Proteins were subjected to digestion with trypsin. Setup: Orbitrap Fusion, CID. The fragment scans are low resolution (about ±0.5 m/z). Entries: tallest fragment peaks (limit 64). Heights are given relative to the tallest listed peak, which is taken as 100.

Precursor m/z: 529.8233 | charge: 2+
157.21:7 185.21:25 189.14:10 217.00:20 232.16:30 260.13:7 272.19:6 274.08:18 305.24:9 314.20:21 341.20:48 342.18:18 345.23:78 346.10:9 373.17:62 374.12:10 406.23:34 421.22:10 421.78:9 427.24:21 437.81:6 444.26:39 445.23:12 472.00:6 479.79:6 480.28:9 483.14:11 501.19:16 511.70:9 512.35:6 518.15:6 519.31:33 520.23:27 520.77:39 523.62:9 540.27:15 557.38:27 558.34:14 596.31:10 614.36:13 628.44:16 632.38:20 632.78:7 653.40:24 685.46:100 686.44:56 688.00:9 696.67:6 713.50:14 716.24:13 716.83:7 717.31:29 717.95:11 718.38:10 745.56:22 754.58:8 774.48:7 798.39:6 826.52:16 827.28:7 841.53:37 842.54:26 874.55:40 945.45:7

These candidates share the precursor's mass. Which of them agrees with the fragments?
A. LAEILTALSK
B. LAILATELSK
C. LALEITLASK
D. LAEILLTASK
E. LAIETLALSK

D, namely LAEILLTASK. b and y ions with a match: 12 for A, 4 for B, 11 for C, 16 for D and 6 for E.

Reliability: 99%
Peak annotations:
305.24,y3
406.23,y4
519.31,y5
260.13,y5++
632.38,y6
745.56,y7
373.17,y7++
874.55,y8
437.81,y8++
945.45,y9
185.21,b2
314.20,b3
427.24,b4
540.27,b5
653.40,b6
754.58,b7
614.36,y6-H2O
157.21,a2
512.35,a5
520.77,precursor-H2O++